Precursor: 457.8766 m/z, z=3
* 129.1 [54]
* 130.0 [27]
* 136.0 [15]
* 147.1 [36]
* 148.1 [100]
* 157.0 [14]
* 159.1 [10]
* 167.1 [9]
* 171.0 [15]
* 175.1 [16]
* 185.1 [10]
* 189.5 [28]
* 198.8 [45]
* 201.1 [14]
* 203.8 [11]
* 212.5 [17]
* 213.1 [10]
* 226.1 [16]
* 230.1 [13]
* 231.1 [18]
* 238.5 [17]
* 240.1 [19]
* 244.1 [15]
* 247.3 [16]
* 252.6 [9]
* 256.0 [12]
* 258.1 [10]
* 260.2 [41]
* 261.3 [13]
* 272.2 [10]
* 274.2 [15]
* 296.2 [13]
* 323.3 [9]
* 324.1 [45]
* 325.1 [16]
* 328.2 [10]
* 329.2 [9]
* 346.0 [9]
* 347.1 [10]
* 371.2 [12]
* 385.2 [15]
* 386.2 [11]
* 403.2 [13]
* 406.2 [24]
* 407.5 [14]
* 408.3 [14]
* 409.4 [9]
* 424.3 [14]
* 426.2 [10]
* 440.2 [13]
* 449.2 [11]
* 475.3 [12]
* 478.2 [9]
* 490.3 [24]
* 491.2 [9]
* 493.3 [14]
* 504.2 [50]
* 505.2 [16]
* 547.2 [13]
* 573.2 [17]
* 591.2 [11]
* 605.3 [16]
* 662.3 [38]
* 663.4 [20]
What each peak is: 129.1 a1 or y1-H2O, 147.1 y1, 226.1 b2-H3PO4, 260.2 y2, 324.1 b2, 371.2 y3-H2O, 403.2 b3-H2O, 490.3 y4, 491.2 y4 iso1, 504.2 b4-H2O, 505.2 b4-H2O iso1, 591.2 b5-H2O, 605.3 y5, 662.3 y6, 663.4 y6 iso1
Ranking:
- RS[+79.9663]PTSTGDTELK: leaning
- RSPT[+79.9663]STGDTELK: doubtful
- RSPTS[+79.9663]TGDTELK: doubtful
The peaks do not settle the modification site.

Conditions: The sample was sourced from Mus musculus. The instrument used was Orbitrap Fusion Lumos. Fragment masses are of low resolution, good to about 0.5 m/z.